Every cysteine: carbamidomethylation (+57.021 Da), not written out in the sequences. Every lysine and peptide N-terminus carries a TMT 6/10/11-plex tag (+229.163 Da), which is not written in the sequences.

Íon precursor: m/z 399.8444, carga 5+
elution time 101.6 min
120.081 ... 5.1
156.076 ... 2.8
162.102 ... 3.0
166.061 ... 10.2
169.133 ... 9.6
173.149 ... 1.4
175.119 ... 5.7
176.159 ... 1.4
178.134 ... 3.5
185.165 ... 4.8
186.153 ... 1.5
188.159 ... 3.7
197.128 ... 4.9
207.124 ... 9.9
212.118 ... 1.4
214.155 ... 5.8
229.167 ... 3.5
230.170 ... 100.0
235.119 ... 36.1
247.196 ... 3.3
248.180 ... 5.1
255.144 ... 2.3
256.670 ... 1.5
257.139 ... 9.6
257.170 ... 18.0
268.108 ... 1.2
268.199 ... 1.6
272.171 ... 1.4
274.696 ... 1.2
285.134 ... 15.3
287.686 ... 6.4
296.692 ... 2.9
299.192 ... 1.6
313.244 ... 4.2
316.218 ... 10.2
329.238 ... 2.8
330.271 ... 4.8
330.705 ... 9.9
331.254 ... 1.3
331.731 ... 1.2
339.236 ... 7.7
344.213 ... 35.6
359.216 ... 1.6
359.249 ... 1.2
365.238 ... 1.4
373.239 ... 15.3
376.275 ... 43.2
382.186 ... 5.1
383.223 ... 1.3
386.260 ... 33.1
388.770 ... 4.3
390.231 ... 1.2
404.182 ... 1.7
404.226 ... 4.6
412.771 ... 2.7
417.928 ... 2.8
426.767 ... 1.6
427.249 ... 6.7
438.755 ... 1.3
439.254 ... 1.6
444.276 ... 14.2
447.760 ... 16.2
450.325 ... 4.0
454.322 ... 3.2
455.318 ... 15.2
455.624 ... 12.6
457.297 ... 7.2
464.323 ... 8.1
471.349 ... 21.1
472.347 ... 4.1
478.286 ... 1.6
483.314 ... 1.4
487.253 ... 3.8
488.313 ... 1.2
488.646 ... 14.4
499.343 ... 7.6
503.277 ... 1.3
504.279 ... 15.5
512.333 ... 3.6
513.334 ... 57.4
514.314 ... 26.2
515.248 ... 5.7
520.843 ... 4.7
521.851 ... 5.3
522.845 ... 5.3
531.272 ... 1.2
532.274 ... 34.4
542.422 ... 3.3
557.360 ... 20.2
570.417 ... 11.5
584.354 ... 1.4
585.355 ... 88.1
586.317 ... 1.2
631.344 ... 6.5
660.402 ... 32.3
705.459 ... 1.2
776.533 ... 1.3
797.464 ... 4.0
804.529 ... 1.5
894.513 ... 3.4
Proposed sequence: NGMVLKPHFHK 0.99
Chemical formula: C84[13C]12H154N21[15N]3O19S
Calculated mass: 1994.1856 Da
Bonds covered: 9 of 10
Protein match: Large ribosomal subunit protein eL13 (RPL13, P26373)
Residues: 6-16
Species: Homo sapiens
Observed mass: 1994.186 Da
Stretches of unproven order: G2-M3
Peak identities: 230.170 whole tag, 513.334 y2, 376.275 y1, 344.213 b1, 532.274 b3, 660.402 y3, 257.170 y2^2, 447.760 y5^2, 504.279 a3, 373.239 a2, 488.646 y8^3, 455.624 y7^3, 570.417 int. VLK, 316.218 a1, 330.705 y3^2, 631.344 b4, 515.248 b3-NH3, 120.081 imm. F, 382.186 int. PHF, 797.464 y4, 894.513 y5, 417.928 y6^3, 383.223 b2-H2O, 705.459 int. LKPH, 359.249 y1-NH3

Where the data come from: Sample origin: Homo sapiens. The sample: material: lung tissue; clinical group: never-smoker lung adenocarcinoma without EGFR or ALK alteration; extract: tryptic peptides, high-pH reversed-phase fraction, global proteome; fraction: 4. The protease here was trypsin. Instrument = Q Exactive; fragmentation = HCD.